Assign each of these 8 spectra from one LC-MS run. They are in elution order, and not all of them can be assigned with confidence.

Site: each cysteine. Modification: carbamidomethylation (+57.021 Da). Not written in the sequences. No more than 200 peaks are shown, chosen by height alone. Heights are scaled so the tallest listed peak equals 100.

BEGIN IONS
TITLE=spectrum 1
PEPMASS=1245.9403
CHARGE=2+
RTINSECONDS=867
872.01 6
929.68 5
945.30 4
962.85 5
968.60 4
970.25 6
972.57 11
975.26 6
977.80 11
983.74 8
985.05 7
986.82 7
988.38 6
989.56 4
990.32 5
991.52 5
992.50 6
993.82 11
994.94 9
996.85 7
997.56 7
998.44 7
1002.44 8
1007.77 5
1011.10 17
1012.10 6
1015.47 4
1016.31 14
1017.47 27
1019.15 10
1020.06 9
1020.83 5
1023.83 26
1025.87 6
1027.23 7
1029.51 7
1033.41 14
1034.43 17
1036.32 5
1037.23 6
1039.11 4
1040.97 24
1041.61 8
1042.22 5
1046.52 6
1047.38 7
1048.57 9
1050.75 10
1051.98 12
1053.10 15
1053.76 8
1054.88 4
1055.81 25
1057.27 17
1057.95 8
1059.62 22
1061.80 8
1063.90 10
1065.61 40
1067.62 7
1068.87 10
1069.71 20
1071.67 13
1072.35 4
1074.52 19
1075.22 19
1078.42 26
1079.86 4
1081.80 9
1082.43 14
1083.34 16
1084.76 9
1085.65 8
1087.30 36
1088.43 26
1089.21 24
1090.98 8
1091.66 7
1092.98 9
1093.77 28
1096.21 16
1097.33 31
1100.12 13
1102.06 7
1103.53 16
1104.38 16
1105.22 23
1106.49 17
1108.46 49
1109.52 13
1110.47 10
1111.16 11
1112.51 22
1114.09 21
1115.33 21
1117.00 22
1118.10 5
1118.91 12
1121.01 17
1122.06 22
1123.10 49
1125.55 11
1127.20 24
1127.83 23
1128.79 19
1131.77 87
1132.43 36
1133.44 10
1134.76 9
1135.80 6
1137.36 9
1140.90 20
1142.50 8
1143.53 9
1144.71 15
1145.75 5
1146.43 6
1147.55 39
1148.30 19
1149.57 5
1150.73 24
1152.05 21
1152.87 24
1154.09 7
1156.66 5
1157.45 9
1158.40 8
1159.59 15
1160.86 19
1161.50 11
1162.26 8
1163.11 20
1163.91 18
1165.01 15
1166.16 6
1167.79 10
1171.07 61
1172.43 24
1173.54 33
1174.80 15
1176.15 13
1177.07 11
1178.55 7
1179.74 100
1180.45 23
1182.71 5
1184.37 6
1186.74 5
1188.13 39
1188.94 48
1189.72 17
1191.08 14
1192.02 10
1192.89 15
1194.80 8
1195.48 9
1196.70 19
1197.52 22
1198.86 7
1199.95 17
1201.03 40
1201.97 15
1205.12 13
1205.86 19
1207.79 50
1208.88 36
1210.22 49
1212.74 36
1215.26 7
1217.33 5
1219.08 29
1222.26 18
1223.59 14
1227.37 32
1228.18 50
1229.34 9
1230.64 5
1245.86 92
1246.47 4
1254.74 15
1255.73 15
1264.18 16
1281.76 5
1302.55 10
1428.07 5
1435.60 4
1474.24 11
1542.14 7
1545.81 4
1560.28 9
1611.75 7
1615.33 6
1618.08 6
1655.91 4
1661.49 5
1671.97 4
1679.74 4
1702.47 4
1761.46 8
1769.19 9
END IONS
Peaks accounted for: none
Best candidate: unassigned

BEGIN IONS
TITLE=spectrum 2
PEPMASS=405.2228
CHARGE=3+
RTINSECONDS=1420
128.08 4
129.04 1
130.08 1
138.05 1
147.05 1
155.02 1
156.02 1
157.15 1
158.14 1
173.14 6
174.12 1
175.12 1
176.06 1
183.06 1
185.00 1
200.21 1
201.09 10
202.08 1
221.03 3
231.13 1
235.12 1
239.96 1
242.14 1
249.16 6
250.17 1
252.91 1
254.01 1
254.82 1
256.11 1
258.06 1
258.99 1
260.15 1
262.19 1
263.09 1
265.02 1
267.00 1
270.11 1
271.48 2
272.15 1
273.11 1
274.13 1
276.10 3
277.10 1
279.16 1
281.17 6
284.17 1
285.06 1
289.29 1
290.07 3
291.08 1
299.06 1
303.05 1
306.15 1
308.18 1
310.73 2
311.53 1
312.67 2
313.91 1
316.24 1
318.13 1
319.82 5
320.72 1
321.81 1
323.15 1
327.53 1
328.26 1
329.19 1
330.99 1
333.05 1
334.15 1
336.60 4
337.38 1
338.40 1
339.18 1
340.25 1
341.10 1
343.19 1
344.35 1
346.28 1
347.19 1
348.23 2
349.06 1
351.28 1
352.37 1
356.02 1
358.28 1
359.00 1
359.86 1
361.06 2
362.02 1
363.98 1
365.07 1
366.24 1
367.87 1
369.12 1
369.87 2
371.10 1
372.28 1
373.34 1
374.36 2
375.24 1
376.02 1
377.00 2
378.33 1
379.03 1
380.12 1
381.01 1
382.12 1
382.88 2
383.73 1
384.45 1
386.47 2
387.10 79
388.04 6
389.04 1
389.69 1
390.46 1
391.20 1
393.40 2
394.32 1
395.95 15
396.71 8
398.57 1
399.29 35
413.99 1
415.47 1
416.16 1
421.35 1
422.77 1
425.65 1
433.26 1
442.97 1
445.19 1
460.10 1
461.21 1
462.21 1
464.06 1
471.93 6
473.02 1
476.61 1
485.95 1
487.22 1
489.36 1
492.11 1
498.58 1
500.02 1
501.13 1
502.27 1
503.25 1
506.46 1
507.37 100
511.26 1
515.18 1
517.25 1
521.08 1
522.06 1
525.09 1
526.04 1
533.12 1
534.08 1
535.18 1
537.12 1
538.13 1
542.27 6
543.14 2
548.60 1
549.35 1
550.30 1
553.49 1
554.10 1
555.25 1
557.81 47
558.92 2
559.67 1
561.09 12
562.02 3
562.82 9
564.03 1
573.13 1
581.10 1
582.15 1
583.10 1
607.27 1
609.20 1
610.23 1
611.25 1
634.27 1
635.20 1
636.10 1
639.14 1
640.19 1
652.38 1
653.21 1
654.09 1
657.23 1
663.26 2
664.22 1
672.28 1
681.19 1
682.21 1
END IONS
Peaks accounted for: none
Best candidate: unassigned

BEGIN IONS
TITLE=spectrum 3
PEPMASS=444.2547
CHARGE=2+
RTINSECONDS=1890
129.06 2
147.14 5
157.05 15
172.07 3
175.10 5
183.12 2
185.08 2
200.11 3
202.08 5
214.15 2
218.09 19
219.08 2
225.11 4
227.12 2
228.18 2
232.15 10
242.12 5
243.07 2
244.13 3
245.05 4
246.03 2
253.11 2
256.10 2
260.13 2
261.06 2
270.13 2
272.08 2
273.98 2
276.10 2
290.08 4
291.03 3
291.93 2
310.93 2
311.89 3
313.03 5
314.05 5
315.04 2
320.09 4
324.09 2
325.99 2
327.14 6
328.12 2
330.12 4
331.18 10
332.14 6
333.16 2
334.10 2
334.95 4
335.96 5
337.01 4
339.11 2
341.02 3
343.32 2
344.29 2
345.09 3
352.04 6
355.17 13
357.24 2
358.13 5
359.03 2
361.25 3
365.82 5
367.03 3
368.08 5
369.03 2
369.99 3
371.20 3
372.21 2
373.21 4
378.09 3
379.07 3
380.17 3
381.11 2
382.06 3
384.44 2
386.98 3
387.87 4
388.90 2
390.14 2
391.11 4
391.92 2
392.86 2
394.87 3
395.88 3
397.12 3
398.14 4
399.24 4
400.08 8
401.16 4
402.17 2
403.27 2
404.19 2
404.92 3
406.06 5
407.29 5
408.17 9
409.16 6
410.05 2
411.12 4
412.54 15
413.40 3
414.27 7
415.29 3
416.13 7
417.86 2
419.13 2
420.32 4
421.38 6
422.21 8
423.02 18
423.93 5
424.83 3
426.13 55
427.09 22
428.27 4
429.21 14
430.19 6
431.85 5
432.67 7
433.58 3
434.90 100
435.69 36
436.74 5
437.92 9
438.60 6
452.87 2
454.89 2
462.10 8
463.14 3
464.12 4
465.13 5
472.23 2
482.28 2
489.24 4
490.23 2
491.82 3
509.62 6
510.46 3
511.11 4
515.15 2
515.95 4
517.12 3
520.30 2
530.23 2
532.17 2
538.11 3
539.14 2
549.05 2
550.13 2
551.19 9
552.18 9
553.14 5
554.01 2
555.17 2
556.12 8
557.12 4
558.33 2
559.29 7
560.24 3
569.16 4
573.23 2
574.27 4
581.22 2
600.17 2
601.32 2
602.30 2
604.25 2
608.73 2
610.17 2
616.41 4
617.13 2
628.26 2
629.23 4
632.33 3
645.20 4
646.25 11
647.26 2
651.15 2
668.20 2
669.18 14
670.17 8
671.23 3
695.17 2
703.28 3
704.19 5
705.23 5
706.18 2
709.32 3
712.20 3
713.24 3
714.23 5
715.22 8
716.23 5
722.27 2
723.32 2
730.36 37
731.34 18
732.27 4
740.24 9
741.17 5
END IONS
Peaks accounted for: none
Best candidate: unassigned

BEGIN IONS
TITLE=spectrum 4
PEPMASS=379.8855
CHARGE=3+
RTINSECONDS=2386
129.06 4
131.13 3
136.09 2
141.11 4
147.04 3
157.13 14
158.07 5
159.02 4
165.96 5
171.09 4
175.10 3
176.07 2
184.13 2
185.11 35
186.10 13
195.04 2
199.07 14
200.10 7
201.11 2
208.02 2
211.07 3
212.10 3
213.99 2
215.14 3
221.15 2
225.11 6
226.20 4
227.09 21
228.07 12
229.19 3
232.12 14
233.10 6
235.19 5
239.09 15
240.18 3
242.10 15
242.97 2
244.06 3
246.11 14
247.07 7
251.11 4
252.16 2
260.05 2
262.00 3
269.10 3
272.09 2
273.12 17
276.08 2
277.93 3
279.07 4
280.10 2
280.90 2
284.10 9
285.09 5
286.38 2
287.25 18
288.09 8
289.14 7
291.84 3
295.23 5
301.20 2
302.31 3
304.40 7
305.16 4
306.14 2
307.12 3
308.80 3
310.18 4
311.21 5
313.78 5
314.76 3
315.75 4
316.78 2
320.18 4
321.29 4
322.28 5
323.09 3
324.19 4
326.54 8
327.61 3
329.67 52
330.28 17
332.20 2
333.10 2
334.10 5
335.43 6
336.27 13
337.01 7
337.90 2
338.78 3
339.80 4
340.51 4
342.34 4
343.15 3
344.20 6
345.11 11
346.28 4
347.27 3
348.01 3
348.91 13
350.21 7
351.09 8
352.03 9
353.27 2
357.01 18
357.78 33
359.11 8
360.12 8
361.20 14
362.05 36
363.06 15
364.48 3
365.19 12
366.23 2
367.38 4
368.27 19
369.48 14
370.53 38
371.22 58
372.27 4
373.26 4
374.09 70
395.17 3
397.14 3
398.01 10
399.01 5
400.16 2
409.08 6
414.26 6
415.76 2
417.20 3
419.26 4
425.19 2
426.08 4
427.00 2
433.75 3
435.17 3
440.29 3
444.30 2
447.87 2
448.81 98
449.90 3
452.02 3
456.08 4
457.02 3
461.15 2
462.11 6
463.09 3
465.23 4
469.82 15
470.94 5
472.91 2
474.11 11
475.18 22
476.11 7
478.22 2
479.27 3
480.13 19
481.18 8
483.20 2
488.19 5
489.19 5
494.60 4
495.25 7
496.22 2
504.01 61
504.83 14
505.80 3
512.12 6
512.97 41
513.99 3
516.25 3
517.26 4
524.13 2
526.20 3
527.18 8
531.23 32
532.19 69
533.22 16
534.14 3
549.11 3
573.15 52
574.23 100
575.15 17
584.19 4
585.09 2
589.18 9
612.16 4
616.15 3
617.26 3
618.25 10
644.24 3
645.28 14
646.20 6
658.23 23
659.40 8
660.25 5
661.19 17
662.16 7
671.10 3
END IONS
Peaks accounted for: 658.23 = y6, 329.67 = y6^2+, 448.81 = y8^2+, 512.97 = y9^2+, 242.10 = b2, 480.13 = b4, 227.09 = y2-NH3, 374.09 = precursor-H2O^3+, 481.18 = b4 13C, 659.40 = y6 13C
Best candidate: LQTHPFLGPK
Confidence: weak, 60%

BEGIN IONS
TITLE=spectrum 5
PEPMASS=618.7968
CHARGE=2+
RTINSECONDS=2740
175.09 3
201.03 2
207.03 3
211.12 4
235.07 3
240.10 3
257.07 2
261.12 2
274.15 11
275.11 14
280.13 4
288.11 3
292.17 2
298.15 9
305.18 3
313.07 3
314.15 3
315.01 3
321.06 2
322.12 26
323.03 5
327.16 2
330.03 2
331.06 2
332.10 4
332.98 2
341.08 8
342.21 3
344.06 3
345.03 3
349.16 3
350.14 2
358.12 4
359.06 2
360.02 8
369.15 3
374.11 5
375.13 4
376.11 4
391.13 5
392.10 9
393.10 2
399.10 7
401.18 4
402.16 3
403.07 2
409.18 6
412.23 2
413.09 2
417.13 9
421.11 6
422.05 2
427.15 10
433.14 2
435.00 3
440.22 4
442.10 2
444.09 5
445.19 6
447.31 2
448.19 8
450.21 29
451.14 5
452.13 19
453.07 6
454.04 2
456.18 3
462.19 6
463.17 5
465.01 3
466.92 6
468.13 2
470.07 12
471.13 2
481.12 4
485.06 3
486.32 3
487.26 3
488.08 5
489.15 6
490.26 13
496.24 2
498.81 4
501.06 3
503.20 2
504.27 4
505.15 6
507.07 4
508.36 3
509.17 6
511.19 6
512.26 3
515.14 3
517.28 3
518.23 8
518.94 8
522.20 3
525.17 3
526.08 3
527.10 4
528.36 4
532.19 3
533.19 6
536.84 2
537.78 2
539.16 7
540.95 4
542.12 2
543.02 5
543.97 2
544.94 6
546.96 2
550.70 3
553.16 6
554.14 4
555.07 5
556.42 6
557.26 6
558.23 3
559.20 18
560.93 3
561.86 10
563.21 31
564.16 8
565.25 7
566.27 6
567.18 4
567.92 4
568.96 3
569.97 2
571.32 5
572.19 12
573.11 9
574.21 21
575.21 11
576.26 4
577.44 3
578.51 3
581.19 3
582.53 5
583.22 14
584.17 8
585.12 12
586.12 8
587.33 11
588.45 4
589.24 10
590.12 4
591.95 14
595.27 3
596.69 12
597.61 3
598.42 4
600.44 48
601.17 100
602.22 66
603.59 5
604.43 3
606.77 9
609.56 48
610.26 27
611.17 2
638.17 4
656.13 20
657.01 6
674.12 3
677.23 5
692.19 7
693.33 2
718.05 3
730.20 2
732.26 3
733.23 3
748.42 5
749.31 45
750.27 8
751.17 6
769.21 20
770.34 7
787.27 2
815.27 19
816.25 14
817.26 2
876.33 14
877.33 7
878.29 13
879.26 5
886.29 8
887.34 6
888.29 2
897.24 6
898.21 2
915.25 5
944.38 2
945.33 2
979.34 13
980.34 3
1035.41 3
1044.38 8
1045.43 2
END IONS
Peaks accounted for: 175.09 = y1, 322.12 = y2, 450.21 = y3, 563.21 = y4, 749.31 = y6, 878.29 = y7, 979.34 = y8, 490.26 = y8^2+, 488.08 = b4, 787.27 = b7, 341.08 = b3-H2O, 470.07 = b4-H2O, 527.10 = b5-H2O, 656.13 = b6-H2O, 769.21 = b7-H2O, 1044.38 = b9-H2O, 331.06 = a3, 609.56 = precursor-H2O^2+, 451.14 = y3 13C, 564.16 = y4 13C, 657.01 = b6-H2O 13C, 750.27 = y6 13C, 770.34 = b7-H2O 13C, 879.26 = y7 13C, 980.34 = y8 13C
Best candidate: EQTEGELQFR
Confidence: very strong, 99%
Modifications: none
Elemental formula: C52H81N15O20
Calculated mass: 1235.5782 Da
Precursor mass error: +0.7 ppm
Explained intensity: 24%
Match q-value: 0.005
Protein match: Type I restriction enzyme EcoKI endonuclease subunit (hsdR, P08956)
Species: Escherichia coli

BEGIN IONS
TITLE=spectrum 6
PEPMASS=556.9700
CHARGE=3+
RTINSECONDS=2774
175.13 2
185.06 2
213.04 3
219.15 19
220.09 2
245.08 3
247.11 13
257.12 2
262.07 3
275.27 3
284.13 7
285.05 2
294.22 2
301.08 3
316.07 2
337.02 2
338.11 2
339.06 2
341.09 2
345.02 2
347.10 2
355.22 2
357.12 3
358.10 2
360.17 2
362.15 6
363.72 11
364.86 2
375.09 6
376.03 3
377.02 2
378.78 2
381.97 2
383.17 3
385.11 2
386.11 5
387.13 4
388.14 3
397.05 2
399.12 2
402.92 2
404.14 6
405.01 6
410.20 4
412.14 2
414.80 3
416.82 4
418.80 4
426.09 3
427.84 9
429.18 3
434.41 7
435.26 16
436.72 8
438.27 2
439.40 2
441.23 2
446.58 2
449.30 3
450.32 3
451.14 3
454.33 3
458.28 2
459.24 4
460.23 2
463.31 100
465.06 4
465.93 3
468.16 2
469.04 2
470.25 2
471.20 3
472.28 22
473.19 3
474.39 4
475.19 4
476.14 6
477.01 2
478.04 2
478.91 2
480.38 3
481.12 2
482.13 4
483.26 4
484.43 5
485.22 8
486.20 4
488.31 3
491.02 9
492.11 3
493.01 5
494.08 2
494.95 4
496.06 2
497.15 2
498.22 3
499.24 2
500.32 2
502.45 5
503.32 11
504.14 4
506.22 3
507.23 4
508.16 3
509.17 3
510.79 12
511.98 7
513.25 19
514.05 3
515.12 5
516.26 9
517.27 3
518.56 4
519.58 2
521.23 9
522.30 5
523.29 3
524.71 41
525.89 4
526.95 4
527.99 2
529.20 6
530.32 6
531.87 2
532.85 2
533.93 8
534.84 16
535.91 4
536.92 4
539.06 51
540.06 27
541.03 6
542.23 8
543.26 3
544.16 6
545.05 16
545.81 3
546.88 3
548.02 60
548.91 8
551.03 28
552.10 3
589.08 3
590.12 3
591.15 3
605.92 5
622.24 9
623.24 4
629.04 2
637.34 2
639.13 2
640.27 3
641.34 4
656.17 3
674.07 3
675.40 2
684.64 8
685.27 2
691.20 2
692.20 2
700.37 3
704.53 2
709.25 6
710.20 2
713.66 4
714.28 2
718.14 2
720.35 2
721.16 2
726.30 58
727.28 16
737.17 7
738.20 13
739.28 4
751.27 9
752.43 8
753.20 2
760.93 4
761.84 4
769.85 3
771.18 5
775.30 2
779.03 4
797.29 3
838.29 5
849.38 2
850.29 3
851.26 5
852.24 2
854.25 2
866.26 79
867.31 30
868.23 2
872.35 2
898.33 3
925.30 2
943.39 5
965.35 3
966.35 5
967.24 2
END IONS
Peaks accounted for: none
Best candidate: not identified

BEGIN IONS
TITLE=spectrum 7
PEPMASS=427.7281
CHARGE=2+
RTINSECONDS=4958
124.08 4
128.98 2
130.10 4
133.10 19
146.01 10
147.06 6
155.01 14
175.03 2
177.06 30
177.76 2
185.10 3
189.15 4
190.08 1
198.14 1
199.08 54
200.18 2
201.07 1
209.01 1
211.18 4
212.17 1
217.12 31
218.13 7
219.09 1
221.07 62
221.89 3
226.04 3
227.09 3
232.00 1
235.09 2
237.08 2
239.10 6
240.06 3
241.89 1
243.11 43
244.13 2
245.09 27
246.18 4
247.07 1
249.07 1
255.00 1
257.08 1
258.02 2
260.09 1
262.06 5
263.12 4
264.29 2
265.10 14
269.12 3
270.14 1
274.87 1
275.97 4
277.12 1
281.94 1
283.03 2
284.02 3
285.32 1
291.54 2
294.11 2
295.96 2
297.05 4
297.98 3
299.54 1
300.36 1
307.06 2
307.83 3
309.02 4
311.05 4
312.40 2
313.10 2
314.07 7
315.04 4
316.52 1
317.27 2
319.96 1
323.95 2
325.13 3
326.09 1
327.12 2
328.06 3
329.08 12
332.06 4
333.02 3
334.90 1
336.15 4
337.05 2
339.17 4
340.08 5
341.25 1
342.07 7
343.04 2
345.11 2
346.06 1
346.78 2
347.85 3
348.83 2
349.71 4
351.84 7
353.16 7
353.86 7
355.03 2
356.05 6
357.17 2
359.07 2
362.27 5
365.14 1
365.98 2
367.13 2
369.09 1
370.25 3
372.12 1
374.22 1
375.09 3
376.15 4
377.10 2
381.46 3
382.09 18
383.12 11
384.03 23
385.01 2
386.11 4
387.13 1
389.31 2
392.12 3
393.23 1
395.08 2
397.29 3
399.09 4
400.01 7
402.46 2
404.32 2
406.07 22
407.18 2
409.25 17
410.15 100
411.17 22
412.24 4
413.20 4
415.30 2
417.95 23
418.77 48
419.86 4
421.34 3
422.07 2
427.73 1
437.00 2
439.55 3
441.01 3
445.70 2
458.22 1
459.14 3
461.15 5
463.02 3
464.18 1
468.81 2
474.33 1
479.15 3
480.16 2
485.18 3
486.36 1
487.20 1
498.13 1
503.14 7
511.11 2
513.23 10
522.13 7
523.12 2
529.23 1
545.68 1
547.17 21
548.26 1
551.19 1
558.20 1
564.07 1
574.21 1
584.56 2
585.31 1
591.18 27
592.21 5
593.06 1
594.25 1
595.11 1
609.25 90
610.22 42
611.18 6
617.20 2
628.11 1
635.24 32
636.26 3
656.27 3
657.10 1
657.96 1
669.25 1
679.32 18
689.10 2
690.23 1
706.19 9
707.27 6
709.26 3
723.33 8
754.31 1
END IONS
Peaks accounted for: none
Best candidate: none found

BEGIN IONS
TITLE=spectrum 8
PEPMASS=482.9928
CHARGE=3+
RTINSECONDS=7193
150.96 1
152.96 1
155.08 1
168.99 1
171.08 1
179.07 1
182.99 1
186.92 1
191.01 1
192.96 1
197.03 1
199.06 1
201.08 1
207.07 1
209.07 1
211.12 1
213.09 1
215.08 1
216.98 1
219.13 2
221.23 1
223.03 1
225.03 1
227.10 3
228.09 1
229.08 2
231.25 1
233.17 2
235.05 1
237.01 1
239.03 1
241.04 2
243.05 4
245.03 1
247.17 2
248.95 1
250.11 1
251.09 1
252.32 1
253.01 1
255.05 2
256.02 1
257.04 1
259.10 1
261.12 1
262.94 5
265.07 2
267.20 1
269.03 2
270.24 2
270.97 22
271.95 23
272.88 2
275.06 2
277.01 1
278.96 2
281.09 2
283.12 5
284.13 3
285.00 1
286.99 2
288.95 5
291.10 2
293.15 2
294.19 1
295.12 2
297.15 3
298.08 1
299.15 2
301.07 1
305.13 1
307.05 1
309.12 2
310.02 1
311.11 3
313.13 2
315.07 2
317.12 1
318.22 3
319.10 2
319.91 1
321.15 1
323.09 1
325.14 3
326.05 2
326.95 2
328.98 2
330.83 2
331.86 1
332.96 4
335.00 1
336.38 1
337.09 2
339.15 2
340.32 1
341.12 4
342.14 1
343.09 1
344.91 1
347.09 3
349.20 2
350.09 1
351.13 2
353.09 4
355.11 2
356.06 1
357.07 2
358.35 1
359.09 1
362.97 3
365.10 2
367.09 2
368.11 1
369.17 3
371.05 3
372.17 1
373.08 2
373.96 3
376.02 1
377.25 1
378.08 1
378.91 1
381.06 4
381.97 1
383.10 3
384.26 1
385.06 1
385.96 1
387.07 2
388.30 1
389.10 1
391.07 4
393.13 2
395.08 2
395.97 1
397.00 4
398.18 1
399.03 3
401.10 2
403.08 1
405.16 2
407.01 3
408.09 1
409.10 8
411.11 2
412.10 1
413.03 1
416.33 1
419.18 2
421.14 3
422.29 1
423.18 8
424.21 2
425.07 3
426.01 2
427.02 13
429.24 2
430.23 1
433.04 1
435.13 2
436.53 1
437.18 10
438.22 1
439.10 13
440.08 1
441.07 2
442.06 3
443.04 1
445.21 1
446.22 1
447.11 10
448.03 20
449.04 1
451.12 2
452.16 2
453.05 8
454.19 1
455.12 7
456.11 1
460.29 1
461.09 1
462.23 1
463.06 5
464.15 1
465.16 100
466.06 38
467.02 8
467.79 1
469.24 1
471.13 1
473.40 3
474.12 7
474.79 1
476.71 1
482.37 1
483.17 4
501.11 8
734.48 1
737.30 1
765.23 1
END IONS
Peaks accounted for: none
Best candidate: unassigned

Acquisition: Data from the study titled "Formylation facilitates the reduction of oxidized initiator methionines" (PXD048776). In terms of species, the sample is from Escherichia coli. Experimental condition: method: C18 nanoLC, Orbitrap Fusion Lumos, positive mode, DDA CID. The proteins were cleaved with trypsin. Fragmentation: CID. The fragment scans are low resolution (about ±0.5 m/z).